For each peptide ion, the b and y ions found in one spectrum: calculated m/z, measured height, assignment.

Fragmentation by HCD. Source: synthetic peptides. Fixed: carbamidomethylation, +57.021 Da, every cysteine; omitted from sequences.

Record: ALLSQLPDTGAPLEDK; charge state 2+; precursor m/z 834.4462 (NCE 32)
[147.113, 1] (y1)
[185.128, 20] (b2)
[262.140, 4] (y2)
[298.213, 14] (b3)
[385.245, 7] (b4)
[391.182, 5] (y3)
[473.230, 2] (y9++)
[504.266, 1] (y4)
[513.303, 12] (b5)
[521.756, 5] (y10++)
[578.298, 1] (y11++)
[601.319, 50] (y5)
[626.387, 6] (b6)
[642.328, 1] (y12++)
[672.356, 5] (y6)
[729.378, 7] (y7)
[830.425, 15] (y8)
[945.452, 4] (y9)
[1042.505, 100] (y10)
[1155.589, 18] (y11)
[1283.648, 4] (y12)
[1370.680, 9] (y13)
[1483.764, 1] (y14)

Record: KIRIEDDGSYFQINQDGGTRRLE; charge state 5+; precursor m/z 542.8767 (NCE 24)
[148.060, 38] (y1)
[261.145, 4] (y2)
[382.527, 5] (y10+++)
[394.722, 15] (y7++)
[420.221, 7] (y11+++)
[442.223, 4] (b11+++)
[452.236, 14] (y8++)
[484.909, 4] (b12+++)
[507.764, 20] (b9++)
[516.265, 21] (y9++)
[566.285, 3] (y14+++)
[573.286, 100] (y10++)
[589.296, 81] (b10++)
[629.829, 68] (y11++)
[662.830, 33] (b11++)
[693.858, 19] (y12++)
[726.859, 51] (b12++)
[767.392, 5] (y13++)
[783.402, 4] (b13++)

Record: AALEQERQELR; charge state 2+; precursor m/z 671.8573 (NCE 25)
[143.081, 2] (b2)
[175.119, 28] (y1)
[256.166, 6] (b3)
[288.203, 100] (y2)
[351.206, 11] (y5++)
[385.208, 4] (b4)
[417.246, 2] (y3)
[479.757, 26] (y7++)
[528.259, 4] (b9++)
[544.278, 3] (y8++)
[545.304, 5] (y4)
[584.801, 2] (b10++)
[600.820, 2] (y9++)
[636.339, 3] (y10++)
[642.309, 8] (b6)
[701.405, 16] (y5)
[798.410, 5] (b7)
[1055.512, 69] (b9)
[1168.596, 16] (b10)

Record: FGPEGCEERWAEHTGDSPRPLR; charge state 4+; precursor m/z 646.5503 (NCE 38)
[175.119, 25] (y1)
[205.097, 12] (b2)
[319.708, 7] (y5++)
[363.224, 91] (y6++)
[379.204, 12] (y10+++)
[385.256, 9] (y3)
[449.249, 7] (y8++)
[499.773, 9] (y9++)
[559.957, 7] (y14+++)
[568.302, 17] (y10++)
[602.971, 11] (y15+++)
[632.823, 8] (y11++)
[645.986, 8] (y16+++)
[668.342, 9] (y12++)
[699.329, 15] (y17+++)
[718.336, 100] (y18+++)
[725.442, 4] (y6)
[761.350, 78] (y19+++)
[793.701, 26] (y20+++)
[812.708, 39] (y21+++)
[897.490, 4] (y8)

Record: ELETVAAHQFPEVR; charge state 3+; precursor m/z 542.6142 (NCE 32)
[175.119, 13] (y1)
[243.134, 15] (b2)
[250.645, 6] (y4++)
[274.187, 47] (y2)
[324.179, 1] (y5++)
[372.177, 2] (b3)
[388.208, 1] (y6++)
[403.230, 4] (y3)
[456.738, 66] (y7++)
[492.257, 32] (y8++)
[500.283, 56] (y4)
[527.775, 100] (y9++)
[577.309, 53] (y10++)
[627.833, 69] (y11++)
[643.330, 1] (b6)
[647.351, 49] (y5)
[692.354, 52] (y12++)
[748.896, 4] (y13++)
[775.410, 58] (y6)
[912.469, 25] (y7)
[983.506, 13] (y8)
[1054.543, 14] (y9)
[1153.611, 1] (y10)

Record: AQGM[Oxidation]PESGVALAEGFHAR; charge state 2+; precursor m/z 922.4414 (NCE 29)
[175.119, 7] (y1)
[200.103, 10] (b2)
[246.156, 4] (y2)
[257.124, 38] (b3)
[383.215, 7] (y3)
[404.160, 27] (b4)
[530.283, 1] (y4)
[587.305, 17] (y5)
[607.817, 1] (y12++)
[630.255, 1] (b6)
[716.347, 11] (y6)
[720.865, 34] (y14++)
[774.309, 1] (b8)
[787.385, 24] (y7)
[794.383, 4] (y15++)
[822.894, 9] (y16++)
[873.377, 3] (b9)
[900.469, 18] (y8)
[944.414, 1] (b10)
[971.506, 33] (y9)
[1057.498, 1] (b11)
[1070.574, 9] (y10)
[1127.596, 23] (y11)
[1214.628, 28] (y12)
[1343.670, 5] (y13)
[1440.723, 100] (y14)
[1644.780, 3] (y16)

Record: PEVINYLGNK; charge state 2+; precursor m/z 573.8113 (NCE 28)
[147.113, 19] (y1)
[227.103, 100] (b2)
[261.156, 8] (y2)
[318.177, 23] (y3)
[326.171, 53] (b3)
[431.261, 13] (y4)
[439.255, 12] (b4)
[525.285, 2] (y9++)
[553.298, 4] (b5)
[594.325, 12] (y5)
[708.367, 41] (y6)
[716.361, 10] (b6)
[821.452, 55] (y7)
[920.520, 84] (y8)
[1000.510, 4] (b9)
[1049.563, 34] (y9)

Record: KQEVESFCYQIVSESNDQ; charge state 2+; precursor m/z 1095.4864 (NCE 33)
[147.076, 67] (y1)
[257.161, 11] (b2)
[262.103, 100] (y2)
[376.146, 40] (y3)
[386.203, 19] (b3)
[463.178, 64] (y4)
[485.272, 33] (b4)
[586.258, 6] (b9++)
[592.221, 14] (y5)
[614.314, 34] (b5)
[650.287, 17] (b10++)
[679.253, 40] (y6)
[701.346, 20] (b6)
[706.829, 15] (b11++)
[778.321, 23] (y7)
[848.415, 37] (b7)
[891.405, 6] (y8)
[1008.445, 32] (b8)
[1171.509, 18] (b9)
[1299.567, 32] (b10)
[1412.651, 20] (b11)
[1511.720, 9] (b12)

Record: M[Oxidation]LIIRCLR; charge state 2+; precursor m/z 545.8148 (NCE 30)
[175.119, 100] (y1)
[261.127, 43] (b2)
[288.203, 6] (y2)
[374.211, 49] (b3)
[415.755, 8] (y6++)
[448.234, 32] (y3)
[472.297, 28] (y7++)
[916.511, 31] (b7)

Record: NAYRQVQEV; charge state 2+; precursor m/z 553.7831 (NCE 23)
[118.086, 24] (y1)
[186.087, 39] (b2)
[430.722, 37] (b7++)
[495.244, 52] (b8++)
[732.379, 65] (b6)
[860.437, 100] (b7)
[921.479, 59] (y7)

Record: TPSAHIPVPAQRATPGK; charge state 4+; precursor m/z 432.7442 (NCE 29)
[147.113, 17] (y1)
[199.108, 4] (b2)
[204.134, 2] (y2)
[247.622, 3] (b5++)
[301.187, 13] (y3)
[304.164, 3] (b6++)
[309.179, 3] (y9+++)
[352.690, 2] (b7++)
[357.177, 2] (b4)
[374.552, 11] (y11+++)
[379.219, 2] (y7++)
[402.224, 1] (b8++)
[402.235, 1] (y4)
[414.738, 4] (y8++)
[457.933, 2] (y13+++)
[463.264, 100] (y9++)
[486.269, 3] (b10++)
[494.236, 23] (b5)
[510.623, 6] (y15+++)
[512.799, 5] (y10++)
[542.974, 15] (y16+++)
[550.298, 2] (b11++)
[561.325, 31] (y11++)
[607.320, 10] (b6)
[617.867, 5] (y12++)
[757.432, 2] (y7)
[765.431, 1] (y15++)
[803.441, 1] (b8)
[828.469, 3] (y8)
[925.521, 30] (y9)
[1121.643, 1] (y11)

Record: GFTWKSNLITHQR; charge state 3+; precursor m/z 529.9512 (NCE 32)
[175.119, 10] (y1)
[205.097, 14] (b2)
[220.622, 9] (y3++)
[271.146, 13] (y4++)
[303.178, 10] (y2)
[306.145, 7] (b3)
[327.688, 6] (y5++)
[384.230, 1] (y6++)
[440.236, 24] (y3)
[484.767, 9] (y8++)
[541.284, 100] (y4)
[548.815, 32] (y9++)
[620.319, 2] (b5)
[641.854, 16] (y10++)
[654.368, 27] (y5)
[692.378, 22] (y11++)
[707.351, 2] (b6)
[767.452, 6] (y6)
[821.394, 14] (b7)
[881.495, 7] (y7)
[934.478, 15] (b8)
[968.527, 23] (y8)
[1096.622, 6] (y9)